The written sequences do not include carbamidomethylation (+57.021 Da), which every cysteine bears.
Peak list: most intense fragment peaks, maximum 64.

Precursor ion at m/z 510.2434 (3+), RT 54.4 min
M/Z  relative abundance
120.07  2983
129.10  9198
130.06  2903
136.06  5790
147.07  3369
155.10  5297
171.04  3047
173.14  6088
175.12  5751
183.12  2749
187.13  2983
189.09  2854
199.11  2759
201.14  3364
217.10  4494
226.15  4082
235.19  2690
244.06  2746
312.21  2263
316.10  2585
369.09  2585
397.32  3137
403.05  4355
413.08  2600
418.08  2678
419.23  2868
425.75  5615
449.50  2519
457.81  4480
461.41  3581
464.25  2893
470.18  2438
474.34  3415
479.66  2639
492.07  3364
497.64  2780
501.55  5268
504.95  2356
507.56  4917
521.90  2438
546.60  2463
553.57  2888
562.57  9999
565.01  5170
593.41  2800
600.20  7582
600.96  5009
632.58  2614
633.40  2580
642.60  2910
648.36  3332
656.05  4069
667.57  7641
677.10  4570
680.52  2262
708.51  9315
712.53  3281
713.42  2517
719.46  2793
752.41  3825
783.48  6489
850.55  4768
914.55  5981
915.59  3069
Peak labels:
| m/z | ion |
|---|---|
| 120.07 | Imm-F |
| 173.14 | a2 |
| 175.12 | y1 |
| 183.12 | b2-H2O |
| 201.14 | b2 |
| 312.21 | b3-H2O |
| 418.08 | y3 |
| 457.81 | y7²⁺ |
| 507.56 | y8²⁺ |
| 565.01 | y9²⁺ |
| 600.20 | y10²⁺ |
| 708.51 | y12²⁺ |
| 712.53 | y5 |
| 783.48 | y6 |
| 914.55 | y7 |
| 915.59 | y7 iso1 |
Top candidate: LSEADVMAFM(+15.99)KDR - confident, 99%
Modified residues: oxidation on M10 | Monoisotopic mass: 1527.7062 Da | Precursor error: +1.5 ppm | Matched intensity: 30% | Bond coverage: 10 of 12 | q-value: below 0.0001 | Species: Toxoplasma gondii | Measured neutral mass: 1527.708 Da

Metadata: Sample origin: Toxoplasma gondii. Protease used: trypsin. The instrument in this experiment was Orbitrap Eclipse. Fragment masses are of low resolution, good to about 0.5 m/z.